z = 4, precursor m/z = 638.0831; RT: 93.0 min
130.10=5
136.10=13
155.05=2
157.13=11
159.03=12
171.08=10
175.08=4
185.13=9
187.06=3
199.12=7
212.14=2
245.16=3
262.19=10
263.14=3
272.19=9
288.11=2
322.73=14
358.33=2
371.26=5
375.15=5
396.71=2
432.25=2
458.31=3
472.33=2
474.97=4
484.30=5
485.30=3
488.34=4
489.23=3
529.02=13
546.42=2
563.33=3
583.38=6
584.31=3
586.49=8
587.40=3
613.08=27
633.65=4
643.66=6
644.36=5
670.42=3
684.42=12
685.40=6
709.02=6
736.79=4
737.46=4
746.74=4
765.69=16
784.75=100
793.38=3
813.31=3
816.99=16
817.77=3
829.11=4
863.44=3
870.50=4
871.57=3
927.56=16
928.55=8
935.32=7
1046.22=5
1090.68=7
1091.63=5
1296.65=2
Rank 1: TPGGLVRPDALWDDLLADRPESR (99%)
Modifications: none
Chemical formula: C111H177N33O36
Theoretical neutral mass: 2548.3034 Da
Precursor error: -0.0 ppm
Bond coverage: 13 of 22
Source protein: Enhanced intracellular survival protein (MSMEG_3513, A0QY29)
Measured neutral mass: 2548.303 Da
Ion assignments:
130.10=5 [unknown]
136.10=13 [unknown]
155.05=2 [unknown]
157.13=11 [y1-H2O or b4²⁺]
159.03=12 [imm(W)]
171.08=10 [a2]
175.08=4 [y1]
185.13=9 [unknown]
187.06=3 [unknown]
199.12=7 [b2]
212.14=2 [unknown]
245.16=3 [unknown]
262.19=10 [y2]
263.14=3 [unknown]
272.19=9 [unknown]
288.11=2 [unknown]
322.73=14 [y5²⁺]
358.33=2 [unknown]
371.26=5 [unknown]
375.15=5 [unknown]
396.71=2 [unknown]
432.25=2 [unknown]
458.31=3 [unknown]
472.33=2 [y8²⁺]
474.97=4 [unknown]
484.30=5 [unknown]
485.30=3 [unknown]
488.34=4 [y4]
489.23=3 [unknown]
529.02=13 [y9²⁺]
546.42=2 [unknown]
563.33=3 [unknown]
583.38=6 [unknown]
584.31=3 [unknown]
586.49=8 [y10²⁺]
587.40=3 [unknown]
613.08=27 [unknown]
633.65=4 [unknown]
643.66=6 [unknown]
644.36=5 [y5]
670.42=3 [unknown]
684.42=12 [unknown]
685.40=6 [unknown]
709.02=6 [unknown]
736.79=4 [y12²⁺]
737.46=4 [unknown]
746.74=4 [unknown]
765.69=16 [y20³⁺]
784.75=100 [y21³⁺]
793.38=3 [y13²⁺]
813.31=3 [unknown]
816.99=16 [y22³⁺]
817.77=3 [unknown]
829.11=4 [y14²⁺]
863.44=3 [unknown]
870.50=4 [unknown]
871.57=3 [unknown]
927.56=16 [unknown]
928.55=8 [unknown]
935.32=7 [unknown]
1046.22=5 [unknown]
1090.68=7 [unknown]
1091.63=5 [unknown]
1296.65=2 [unknown]

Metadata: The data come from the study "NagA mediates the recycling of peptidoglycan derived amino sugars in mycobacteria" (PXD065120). Organism: Mycolicibacterium smegmatis. Recorded for this sample: material: whole cells; medium: Middlebrook 7H9; time: mid-exponential phase (OD600 0.8); genotype: wild type. Peptides were produced with trypsin as the protease. The experiment used Orbitrap Fusion as its mass spectrometer. Fragment m/z values are accurate only to about 0.5.